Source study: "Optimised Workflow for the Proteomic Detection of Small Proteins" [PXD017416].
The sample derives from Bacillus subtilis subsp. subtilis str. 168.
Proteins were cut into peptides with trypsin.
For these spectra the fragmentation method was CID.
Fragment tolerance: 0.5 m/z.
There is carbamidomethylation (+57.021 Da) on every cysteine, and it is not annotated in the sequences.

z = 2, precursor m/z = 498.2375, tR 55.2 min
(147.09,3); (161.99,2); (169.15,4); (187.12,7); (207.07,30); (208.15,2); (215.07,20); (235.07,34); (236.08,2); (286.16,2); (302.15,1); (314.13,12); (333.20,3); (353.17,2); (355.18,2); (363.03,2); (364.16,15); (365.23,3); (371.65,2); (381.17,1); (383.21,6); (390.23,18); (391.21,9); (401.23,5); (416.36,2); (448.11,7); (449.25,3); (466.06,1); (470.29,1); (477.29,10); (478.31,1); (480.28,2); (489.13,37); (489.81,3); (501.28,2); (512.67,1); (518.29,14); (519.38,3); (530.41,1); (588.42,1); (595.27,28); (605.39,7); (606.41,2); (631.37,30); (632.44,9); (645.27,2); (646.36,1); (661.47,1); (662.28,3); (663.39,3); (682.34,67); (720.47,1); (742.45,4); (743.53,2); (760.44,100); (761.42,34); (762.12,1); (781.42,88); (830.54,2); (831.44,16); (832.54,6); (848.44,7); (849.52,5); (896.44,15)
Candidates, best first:
1. VDVSFDADK (very high)
Modifications: none | Chemical formula: C43H66N10O17 | Matched intensity: 46% | Bonds covered: 7 of 8 | Protein's organism: Bacillus subtilis | Stretches of unproven order: A7-D8
Ions assigned: 147.09 (y1); 187.12 (a2); 215.07 (b2); 314.13 (b3); 333.20 (y3); 383.21 (b4-H2O); 401.23 (b4); 448.11 (y4); 449.25 (y4 13C); 489.13 (p-H2O^2); 595.27 (y5); 645.27 (b6-H2O); 646.36 (b6-H2O 13C); 663.39 (b6); 682.34 (y6); 781.42 (y7); 831.44 (b8-H2O); 832.54 (b8-H2O 13C); 896.44 (y8)